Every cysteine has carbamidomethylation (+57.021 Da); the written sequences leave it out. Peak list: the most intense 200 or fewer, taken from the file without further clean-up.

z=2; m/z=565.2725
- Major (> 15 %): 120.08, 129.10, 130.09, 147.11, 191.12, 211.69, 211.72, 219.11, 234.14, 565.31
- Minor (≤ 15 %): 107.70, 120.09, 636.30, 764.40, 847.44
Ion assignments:
- y1, 147.11
- y2, 234.14
- y5, 636.30
- y6, 764.40
- b2, 219.11
- y1-H2O, 129.10
- y1-NH3, 130.09
- a2, 191.12
- imm(F), 120.08
Candidate: AFM[Oxidation]KECLSK
Posterior probability: 85%
Alternative assignments: AYMKECLSK (10%)
Mods: oxidation on M3; Molecular formula: C48H80N12O15S2; Monoisotopic mass: 1128.5308 Da; Precursor error: -0.3 ppm; Share of listed intensity explained: 77%; Bond coverage: 5 of 8; Source protein: Hypothetical membrane associated protein (H16_A0382, Q0KEN9); Protein's organism: Cupriavidus necator; Precursor neutral mass: 1128.530 Da; Residues whose order the peaks leave open: A1-F2, E5-L7

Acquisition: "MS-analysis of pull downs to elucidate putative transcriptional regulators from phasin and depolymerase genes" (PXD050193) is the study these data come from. The sample was obtained from Cupriavidus necator H16. Conditions of this sample: strain: Re2058/pCB113 (derived from H16); material: promoter pull-down eluate from crude protein extract; medium: mineral salts medium with canola oil and urea; treatment: promoter DNA pull-down. The digesting enzyme was trypsin. Acquisition was done on Q Exactive HF. Processing: isotope clusters collapsed and converted to charge 1; other peaks left as measured.